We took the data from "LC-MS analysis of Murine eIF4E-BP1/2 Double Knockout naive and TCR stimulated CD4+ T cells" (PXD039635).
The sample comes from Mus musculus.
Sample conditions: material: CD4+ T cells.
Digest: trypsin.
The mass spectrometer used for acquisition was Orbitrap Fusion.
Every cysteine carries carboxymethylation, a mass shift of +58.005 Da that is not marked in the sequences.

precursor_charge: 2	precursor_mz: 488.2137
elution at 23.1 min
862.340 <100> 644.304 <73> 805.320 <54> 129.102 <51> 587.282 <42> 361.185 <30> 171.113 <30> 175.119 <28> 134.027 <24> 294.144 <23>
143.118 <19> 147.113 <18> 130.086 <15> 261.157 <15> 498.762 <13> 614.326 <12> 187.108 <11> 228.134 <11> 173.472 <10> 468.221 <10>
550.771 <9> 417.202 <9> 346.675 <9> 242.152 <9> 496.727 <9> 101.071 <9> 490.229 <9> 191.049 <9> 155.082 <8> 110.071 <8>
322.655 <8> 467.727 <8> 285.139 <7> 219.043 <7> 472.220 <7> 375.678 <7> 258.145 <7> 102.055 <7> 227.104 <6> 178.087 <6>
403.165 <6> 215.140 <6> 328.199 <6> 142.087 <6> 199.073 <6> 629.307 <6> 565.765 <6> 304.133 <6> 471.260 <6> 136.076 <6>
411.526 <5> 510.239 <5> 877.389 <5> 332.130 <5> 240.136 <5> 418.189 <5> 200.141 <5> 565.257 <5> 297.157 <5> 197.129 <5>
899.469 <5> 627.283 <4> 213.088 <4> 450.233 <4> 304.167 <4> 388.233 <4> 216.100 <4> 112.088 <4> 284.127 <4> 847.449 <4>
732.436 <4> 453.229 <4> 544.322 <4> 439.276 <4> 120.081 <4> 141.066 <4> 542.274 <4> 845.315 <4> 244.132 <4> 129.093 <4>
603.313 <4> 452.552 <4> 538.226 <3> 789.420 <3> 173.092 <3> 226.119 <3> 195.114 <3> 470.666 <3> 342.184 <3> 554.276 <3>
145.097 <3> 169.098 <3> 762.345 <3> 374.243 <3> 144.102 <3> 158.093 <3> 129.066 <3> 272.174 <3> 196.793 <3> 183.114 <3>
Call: LGCGPEGER
Chance of being right: 99%
Mods: only the fixed ones
Molecular formula: C38H62N12O16S
Calculated mass: 974.4127 Da
Precursor error: +0.1 ppm
Intensity explained: 51%
Cleavages seen: 8 of 8
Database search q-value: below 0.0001
Annotated peaks: {"175.119": "y1", "304.167": "y2", "361.185": "y3", "490.229": "y4", "587.282": "y5", "294.144": "y5(2+)", "644.304": "y6", "322.655": "y6(2+)", "805.320": "y7", "403.165": "y7(2+)", "862.340": "y8", "171.113": "b2", "332.130": "b3", "158.093": "y1-NH3", "472.220": "y4-H2O", "285.139": "y5-H2O(2+)", "627.283": "y6-NH3", "845.315": "y8-NH3", "143.118": "a2", "304.133": "a3", "155.082": "int GP", "191.049": "int GC-CO", "219.043": "int GC", "227.104": "int PE", "284.127": "int GPE", "102.055": "imm E", "112.088": "imm R-NH3"}